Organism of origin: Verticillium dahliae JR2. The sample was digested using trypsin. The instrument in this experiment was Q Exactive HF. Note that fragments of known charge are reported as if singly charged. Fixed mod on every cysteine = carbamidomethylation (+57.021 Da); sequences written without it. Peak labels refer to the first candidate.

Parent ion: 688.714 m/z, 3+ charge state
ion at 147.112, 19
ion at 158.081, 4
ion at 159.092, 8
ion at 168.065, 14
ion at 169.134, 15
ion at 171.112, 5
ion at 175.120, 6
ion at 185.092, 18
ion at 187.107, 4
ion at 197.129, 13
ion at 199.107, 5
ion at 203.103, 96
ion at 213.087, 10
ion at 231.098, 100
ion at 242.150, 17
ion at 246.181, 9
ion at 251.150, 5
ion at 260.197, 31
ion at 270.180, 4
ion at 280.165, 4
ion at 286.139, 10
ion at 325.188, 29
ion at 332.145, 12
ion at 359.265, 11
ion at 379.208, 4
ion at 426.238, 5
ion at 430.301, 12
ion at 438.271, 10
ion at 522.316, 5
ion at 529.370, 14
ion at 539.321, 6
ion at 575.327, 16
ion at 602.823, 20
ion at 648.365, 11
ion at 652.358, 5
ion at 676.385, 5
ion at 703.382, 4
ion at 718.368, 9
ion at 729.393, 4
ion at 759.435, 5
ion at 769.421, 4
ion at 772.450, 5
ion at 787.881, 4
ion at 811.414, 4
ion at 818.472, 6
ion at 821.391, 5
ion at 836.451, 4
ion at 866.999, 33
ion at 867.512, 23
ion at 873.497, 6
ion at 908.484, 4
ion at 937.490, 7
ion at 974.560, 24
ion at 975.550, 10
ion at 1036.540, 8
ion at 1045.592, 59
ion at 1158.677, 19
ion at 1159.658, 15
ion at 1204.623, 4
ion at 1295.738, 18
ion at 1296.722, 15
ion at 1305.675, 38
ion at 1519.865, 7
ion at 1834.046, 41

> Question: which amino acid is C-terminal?
K = lysine.

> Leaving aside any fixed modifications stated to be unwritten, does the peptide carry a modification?
No modifications to list.

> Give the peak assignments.
m/z 147.112: y1
m/z 260.197: y2
m/z 359.265: y3
m/z 430.301: y4
m/z 529.370: y5
m/z 772.450: y7
m/z 873.497: y8
m/z 974.560: y9
m/z 1045.592: y10
m/z 1158.677: y11
m/z 1295.738: y12
m/z 648.365: y12^2
m/z 818.472: y15^2
m/z 866.999: y16^2
m/z 1834.046: y17
m/z 231.098: b2
m/z 332.145: b3
m/z 769.421: b7
m/z 1519.865: y14-17
m/z 213.087: b2-18
m/z 203.103: a2
m/z 169.134: int(PV-28)
m/z 171.112: int(VA)
m/z 197.129: int(PV)
m/z 199.107: int(TP)
m/z 242.150: int(QL)
m/z 251.150: int(LH)
m/z 270.180: int(VAV)
m/z 286.139: int(DVA)
m/z 325.188: int(PVQ)
m/z 379.208: int(QLH)
m/z 426.238: int(TPVQ)
m/z 438.271: int(PVQL)
m/z 575.327: int(PVQLH)

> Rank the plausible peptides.
TETPVQLHLATTQDVAVLK
Confidence: very high, 99%

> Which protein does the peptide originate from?
Fatty acid synthase subunit beta (VDGE_00631, A0A444S966), residues 1504 to 1522 (not unique: other genes encoding it, 1).